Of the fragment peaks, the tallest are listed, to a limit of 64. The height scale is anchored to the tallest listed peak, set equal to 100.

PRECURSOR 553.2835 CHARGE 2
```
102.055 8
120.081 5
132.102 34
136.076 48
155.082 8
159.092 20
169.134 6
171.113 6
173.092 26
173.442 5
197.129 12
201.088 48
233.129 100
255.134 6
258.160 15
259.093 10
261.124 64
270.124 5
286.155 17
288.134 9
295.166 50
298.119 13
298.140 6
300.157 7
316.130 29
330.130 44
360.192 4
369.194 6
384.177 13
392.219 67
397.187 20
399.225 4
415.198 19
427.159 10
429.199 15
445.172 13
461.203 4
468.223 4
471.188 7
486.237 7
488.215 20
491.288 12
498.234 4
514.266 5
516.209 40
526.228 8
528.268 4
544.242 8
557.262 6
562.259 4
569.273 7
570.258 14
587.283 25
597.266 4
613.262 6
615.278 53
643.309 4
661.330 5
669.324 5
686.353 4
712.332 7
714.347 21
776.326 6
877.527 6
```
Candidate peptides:
1) AEEWVVPYI, probability 99%
Modifications: none; Precursor mass error: +3.0 ppm; Explained intensity: 82%; Bonds covered: 7 of 8; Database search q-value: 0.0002; Source protein: Protein LDOC1 (LDOC1, O95751); Position in protein: 100-108; Taxon: Homo sapiens; Measured neutral mass: 1104.552 Da; Order taken from the database: A1-E2
Fragment ions: imm. E (102.055) | y1 (132.102) | imm. Y (136.076) | imm. W (159.092) | VP-CO internal (169.134) | a2 (173.092) | VP internal (197.129) | b2 (201.088) | PY-CO internal (233.129) | WV-CO internal (258.160) | EE internal (259.093) | PY internal (261.124) | WV internal (286.155) | EW-CO internal (288.134) | y2 (295.166) | EW-H2O internal (298.119) | EW internal (316.130) | b3 (330.130) | VPY internal (360.192) | y3 (392.219) | EWV-H2O internal (397.187) | EWV internal (415.198) | EEW-H2O internal (427.159) | EEW internal (445.172) | a4 (488.215) | y4 (491.288) | EWVV internal (514.266) | b4 (516.209) | EEWV internal (544.242) | a5 (587.283) | b5-H2O (597.266) | b5 (615.278) | a6 (686.353) | b6 (714.347)

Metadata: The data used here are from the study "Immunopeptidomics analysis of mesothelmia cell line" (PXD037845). Sample: Homo sapiens. Proteolytic digestion was not part of the sample preparation. Note that the instrument was Orbitrap Fusion.